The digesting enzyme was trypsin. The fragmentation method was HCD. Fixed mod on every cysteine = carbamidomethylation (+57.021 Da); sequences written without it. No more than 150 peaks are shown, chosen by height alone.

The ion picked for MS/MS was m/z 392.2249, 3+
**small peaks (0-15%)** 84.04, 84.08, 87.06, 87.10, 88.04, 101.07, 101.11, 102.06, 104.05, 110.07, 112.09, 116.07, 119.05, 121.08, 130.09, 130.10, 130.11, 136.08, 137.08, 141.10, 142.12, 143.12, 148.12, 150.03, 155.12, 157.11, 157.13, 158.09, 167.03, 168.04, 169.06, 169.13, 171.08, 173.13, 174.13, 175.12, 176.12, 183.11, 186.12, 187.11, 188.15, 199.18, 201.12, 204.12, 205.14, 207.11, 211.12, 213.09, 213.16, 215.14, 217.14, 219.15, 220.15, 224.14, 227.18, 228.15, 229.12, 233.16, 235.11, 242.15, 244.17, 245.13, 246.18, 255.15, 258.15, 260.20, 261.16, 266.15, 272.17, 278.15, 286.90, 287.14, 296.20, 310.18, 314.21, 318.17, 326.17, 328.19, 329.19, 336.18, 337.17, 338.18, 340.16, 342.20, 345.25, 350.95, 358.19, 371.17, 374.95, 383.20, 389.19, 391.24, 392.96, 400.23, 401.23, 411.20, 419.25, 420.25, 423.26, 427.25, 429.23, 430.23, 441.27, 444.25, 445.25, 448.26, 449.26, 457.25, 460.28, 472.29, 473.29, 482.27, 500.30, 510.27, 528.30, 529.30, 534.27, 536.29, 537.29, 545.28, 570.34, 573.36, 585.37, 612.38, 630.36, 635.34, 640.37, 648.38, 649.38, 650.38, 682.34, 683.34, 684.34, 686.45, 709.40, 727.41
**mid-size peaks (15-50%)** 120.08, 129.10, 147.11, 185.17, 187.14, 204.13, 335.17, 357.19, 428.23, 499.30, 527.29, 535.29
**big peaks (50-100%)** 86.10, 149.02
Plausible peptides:
* RAEAVLSLMGK (secure)
Modified residues: none; Chemical formula: C50H91N15O15S; Calculated mass: 1173.6540 Da; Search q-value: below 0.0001; Measured neutral mass: 1173.653 Da; Order taken from the database: R1-A2
Peak identities:
m/z 86.10: imm L/I
m/z 428.23: b4+
m/z 527.29: b5+
m/z 204.13: y2+
m/z 499.30: a5+
m/z 335.17: y3+
m/z 535.29: y5+
m/z 357.19: b3+
m/z 147.11: y1+
m/z 129.10: y1-H2O+
m/z 185.17: VL-CO internal
m/z 84.08: imm K-NH3
m/z 400.23: a4+
m/z 173.13: LS-CO internal
m/z 201.12: LS internal
m/z 648.38: y6+
m/z 528.30: b5+ iso1
m/z 130.09: y1-NH3+
m/z 104.05: imm M
m/z 429.23: b4+ iso1
m/z 448.26: y4+
m/z 87.10: imm L/I iso1
m/z 296.20: LSL-H2O internal
m/z 500.30: a5+ iso1
m/z 217.14: LM-CO internal
m/z 186.12: y2-H2O+
m/z 213.16: VL internal
m/z 336.18: y3+ iso1
m/z 84.04: imm E-H2O
m/z 640.37: b6+
m/z 649.38: y6+ iso1
m/z 228.15: b2+
m/z 358.19: b3+ iso1
m/z 102.06: imm E
m/z 612.38: a6+
m/z 205.14: y2+ iso1
m/z 449.26: y4+ iso1
m/z 112.09: imm R-NH3
m/z 411.20: b4-NH3+
m/z 340.16: b3-NH3+
m/z 314.21: LSL internal
m/z 401.23: a4+ iso1
m/z 245.13: LM internal
m/z 630.36: y6-H2O+
m/z 529.30: b5+ iso2
m/z 187.11: y2-NH3+
m/z 445.25: LSLM internal
m/z 183.11: LS-H2O internal
m/z 130.11: y1-H2O+ iso1
m/z 650.38: y6+ iso2
m/z 211.12: b2-NH3+
m/z 709.40: b7-H2O+
m/z 101.11: imm K
m/z 174.13: LS-CO internal iso1
m/z 430.23: b4+ iso2
m/z 255.15: b5-H2O++
m/z 148.12: y1+ iso1
m/z 727.41: b7+
m/z 510.27: b5-NH3+
m/z 389.19: SLMG internal